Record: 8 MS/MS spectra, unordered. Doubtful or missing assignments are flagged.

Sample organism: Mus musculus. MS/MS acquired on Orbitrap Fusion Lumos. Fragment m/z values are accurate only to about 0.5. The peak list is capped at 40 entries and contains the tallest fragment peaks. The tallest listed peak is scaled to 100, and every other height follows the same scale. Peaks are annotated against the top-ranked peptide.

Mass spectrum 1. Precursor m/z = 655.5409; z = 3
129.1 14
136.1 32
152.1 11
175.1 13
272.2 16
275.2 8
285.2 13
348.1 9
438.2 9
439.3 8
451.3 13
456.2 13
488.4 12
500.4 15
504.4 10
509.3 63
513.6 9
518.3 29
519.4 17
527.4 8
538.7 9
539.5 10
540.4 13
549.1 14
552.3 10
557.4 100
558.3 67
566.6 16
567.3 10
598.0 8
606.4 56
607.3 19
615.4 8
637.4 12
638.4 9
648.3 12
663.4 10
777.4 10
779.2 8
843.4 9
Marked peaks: -
Top hit: no confident match

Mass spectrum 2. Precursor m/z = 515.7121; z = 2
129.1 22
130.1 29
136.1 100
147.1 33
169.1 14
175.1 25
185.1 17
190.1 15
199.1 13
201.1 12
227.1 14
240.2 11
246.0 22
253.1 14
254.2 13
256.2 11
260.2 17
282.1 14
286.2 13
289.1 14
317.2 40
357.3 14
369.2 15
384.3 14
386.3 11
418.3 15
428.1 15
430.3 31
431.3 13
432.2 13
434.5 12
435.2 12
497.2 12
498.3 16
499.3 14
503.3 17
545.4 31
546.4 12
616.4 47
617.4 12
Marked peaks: -
Top hit: no confident match

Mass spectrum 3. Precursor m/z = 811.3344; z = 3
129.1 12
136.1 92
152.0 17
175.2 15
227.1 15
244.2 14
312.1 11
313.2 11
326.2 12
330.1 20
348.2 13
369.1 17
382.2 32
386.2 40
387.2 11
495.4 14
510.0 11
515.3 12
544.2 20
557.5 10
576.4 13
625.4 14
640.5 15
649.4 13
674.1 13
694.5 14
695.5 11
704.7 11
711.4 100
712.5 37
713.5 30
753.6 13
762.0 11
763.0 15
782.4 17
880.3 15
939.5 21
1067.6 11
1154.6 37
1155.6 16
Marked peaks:
  175.2 y1
  386.2 y3
  515.3 y4
  711.4 y6
  939.5 y8
  1067.6 y9
  1154.6 y10
  782.4 y19+++
  244.2 b2
  753.6 b19+++
  369.1 y3-NH3
  227.1 b2-NH3
  313.2 b3-H3PO4
  880.3 b8-H3PO4
  763.0 b13-H3PO4++
  136.1 Imm-Y
  387.2 y3 13C
  712.5 y6 13C
  1155.6 y10 13C
Top hit: SRS[Phospho]S[Phospho]PSTDHYSQEVPVEPNR
ID confidence: 50%
Lower-ranked matches: SRSS[Phospho]PS[Phospho]TDHYSQEVPVEPNR, 15%; SRSS[Phospho]PST[Phospho]DHYSQEVPVEPNR, 10%; SRS[Phospho]SPS[Phospho]TDHYSQEVPVEPNR, 10%
The site of the modification is ambiguous.

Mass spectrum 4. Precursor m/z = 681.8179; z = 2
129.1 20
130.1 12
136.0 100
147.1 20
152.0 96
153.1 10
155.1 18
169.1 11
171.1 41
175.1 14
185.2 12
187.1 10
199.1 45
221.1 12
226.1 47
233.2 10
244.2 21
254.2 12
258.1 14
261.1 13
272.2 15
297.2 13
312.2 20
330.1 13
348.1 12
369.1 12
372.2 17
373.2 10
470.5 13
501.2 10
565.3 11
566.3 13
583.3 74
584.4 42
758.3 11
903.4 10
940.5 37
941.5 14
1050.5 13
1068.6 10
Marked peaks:
  147.1 y1
  372.2 y3
  254.2 b3
  129.1 y1-H2O
  258.1 y2-NH3
  940.5 y9-H3PO4
  1068.6 y11-H3PO4
  583.3 y12-H3PO4++
  169.1 a2
  226.1 a3
  297.2 a4
Top hit: VPGAPDSSLS[Phospho]PQK
ID confidence: 85%
Lower-ranked matches: VPGAPDSS[Phospho]LSPQK, 5%
The site of the modification is ambiguous.

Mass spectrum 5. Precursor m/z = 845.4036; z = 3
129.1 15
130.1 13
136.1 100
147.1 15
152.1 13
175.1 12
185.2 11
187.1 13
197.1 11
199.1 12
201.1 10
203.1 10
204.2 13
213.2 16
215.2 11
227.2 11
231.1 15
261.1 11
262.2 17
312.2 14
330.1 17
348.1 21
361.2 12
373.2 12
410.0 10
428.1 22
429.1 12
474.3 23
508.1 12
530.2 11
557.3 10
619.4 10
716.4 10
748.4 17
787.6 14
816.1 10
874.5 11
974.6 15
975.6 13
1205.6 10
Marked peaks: -
Top hit: none found

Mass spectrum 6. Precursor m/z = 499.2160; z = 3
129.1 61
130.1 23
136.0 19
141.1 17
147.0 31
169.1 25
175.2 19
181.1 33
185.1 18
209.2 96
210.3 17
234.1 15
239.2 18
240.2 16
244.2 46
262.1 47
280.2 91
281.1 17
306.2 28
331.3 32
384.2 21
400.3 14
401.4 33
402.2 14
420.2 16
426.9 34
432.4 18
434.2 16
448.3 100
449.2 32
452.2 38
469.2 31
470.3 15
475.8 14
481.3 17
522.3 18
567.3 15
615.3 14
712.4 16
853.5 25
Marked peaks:
  147.0 y1
  234.1 y2
  331.3 y3
  209.2 b2
  280.2 b3
  448.3 b5
  712.4 b7
  129.1 y1-H2O
  400.3 y4-H3PO4
  481.3 y4-NH3
  567.3 y5-H2O
  244.2 y5-H3PO4++
  615.3 y6-H3PO4
  853.5 y8-H3PO4
  475.8 y9-H3PO4++
  181.1 a2
  449.2 b5 13C
Top hit: HAAPAPS[Phospho]AKSS[Phospho]PSK
ID confidence: 65%
Lower-ranked matches: HAAPAPSAKS[Phospho]S[Phospho]PSK, 20%; HAAPAPS[Phospho]AKS[Phospho]SPSK, 10%
The site of the modification is ambiguous.

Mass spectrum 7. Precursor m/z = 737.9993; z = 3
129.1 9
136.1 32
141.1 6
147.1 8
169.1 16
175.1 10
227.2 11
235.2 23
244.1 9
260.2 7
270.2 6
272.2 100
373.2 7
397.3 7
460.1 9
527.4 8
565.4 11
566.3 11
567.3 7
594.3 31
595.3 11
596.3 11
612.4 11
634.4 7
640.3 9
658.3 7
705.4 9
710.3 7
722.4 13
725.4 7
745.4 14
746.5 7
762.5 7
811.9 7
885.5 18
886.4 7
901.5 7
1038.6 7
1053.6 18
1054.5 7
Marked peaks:
  147.1 y1
  260.2 y2
  397.3 y3
  565.4 y5
  244.1 b2
  710.3 b6
  129.1 y1-H2O
  634.4 y6-H3PO4
  762.5 y7-H3PO4
  227.2 b2-NH3
  612.4 b6-H3PO4
  725.4 b7-H3PO4
  705.4 prec-H3PO4+++
Top hit: SRPS[Phospho]SDLNNSTLQS[Phospho]PAHLK
ID confidence: 45%
Lower-ranked matches: SRPSS[Phospho]DLNNSTLQS[Phospho]PAHLK, 40%
The site of the modification is ambiguous.

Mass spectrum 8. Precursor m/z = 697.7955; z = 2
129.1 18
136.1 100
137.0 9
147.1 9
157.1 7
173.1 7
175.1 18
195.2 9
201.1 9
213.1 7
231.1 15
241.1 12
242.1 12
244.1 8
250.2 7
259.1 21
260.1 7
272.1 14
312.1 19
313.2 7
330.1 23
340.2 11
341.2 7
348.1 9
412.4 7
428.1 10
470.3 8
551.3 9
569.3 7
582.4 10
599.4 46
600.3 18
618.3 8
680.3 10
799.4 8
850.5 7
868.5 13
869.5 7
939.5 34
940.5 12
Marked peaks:
  175.1 y1
  599.4 y5
  799.4 y7
  259.1 b2
  157.1 y1-H2O
  582.4 y5-NH3
  680.3 y6-H2O
  868.5 y8-H3PO4
  939.5 y9-H3PO4
  470.3 y9-H3PO4++
  241.1 b2-H2O
  340.2 b3-H2O
  231.1 a2
  330.1 a3
  136.1 Imm-Y
  600.3 y5 13C
  869.5 y8-H3PO4 13C
  940.5 y9-H3PO4 13C
Top hit: EEVAS[Phospho]TVSSSYR
ID confidence: 95%
Lower-ranked matches: none